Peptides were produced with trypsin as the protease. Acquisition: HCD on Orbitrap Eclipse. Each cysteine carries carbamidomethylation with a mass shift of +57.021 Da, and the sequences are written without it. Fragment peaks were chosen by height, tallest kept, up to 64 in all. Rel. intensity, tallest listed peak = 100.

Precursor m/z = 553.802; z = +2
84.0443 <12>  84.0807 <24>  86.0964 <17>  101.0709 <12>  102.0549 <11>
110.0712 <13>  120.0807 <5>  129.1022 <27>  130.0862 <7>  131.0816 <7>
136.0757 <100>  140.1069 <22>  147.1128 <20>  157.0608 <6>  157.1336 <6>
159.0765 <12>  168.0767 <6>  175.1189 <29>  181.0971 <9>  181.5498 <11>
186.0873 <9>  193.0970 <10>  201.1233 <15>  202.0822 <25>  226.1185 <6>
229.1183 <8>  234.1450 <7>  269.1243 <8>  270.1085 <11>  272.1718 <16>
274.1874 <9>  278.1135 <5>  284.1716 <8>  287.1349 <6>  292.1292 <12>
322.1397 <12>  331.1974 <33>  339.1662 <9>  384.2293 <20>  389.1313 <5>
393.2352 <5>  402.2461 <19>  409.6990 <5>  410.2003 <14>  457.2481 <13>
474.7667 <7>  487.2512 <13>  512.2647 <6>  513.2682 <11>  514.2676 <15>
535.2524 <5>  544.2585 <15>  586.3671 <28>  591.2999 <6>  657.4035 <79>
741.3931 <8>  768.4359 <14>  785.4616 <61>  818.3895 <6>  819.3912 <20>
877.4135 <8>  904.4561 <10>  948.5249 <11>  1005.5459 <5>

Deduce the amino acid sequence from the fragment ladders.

A precursor at m/z 553.802 with charge 2+ means a neutral mass of 1105.589 Da.

Starting from water plus a proton (19.018), the y series reads from the C-terminus:
y1 175.1189: +156.1011 = R
y2 274.1874: +99.0685 = V
y3 402.2461: +128.0587 = Q
y ion 586.3671: +184.1210 = a gap consistent with A + L/I
y ion 657.4035: +71.0364 = A
y ion 785.4616: +128.0581 = Q
y ion 948.5249: +163.0633 = Y
y ion 1005.5459: +57.0210 = G
From: last y ion; to: whole peptide (MH+); difference: 101.05 = T

With a proton (1.007) as the starting point, the b ladder from the N-terminus reads:
b2 159.0765: +158.0692 = a gap consistent with A + S, or G + T
b3 322.1397: +163.0632 = Y

That gives TGYQA(184.1210 Da)QVR; these steps do not settle the rest.

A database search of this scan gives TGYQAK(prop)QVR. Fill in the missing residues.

Gap 184.1210 -> K(prop) (184.121)
Total: 1105.588 Da calculated, 1105.589 Da from the precursor.

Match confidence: good, 90%
Labelled peaks: Q-17 immonium (84.0443), Q immonium (101.0709), a2 (131.0816), Y immonium (136.0757), b2 (159.0765), y1 (175.1189), y2 (274.1874), int YQ (292.1292), b3 (322.1397), y6^2 (393.2352), y3 (402.2461), y7^2 (474.7667), y4 (586.3671), y5 (657.4035), y6-17 (768.4359), y6 (785.4616), y7 (948.5249), y8 (1005.5459)